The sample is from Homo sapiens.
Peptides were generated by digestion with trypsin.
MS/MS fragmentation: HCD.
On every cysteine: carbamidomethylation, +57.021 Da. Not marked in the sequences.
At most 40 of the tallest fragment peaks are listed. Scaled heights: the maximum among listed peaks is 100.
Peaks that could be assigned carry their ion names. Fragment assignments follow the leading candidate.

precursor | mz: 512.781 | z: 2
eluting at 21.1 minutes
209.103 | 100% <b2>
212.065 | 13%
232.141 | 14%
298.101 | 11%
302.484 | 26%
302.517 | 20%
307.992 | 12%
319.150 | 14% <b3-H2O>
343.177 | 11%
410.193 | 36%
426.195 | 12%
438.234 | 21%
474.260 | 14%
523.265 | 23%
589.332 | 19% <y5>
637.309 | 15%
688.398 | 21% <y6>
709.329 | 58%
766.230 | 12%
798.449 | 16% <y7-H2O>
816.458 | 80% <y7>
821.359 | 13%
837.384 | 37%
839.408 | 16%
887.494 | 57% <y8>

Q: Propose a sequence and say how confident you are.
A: HAQVATIER
Match probability: 99%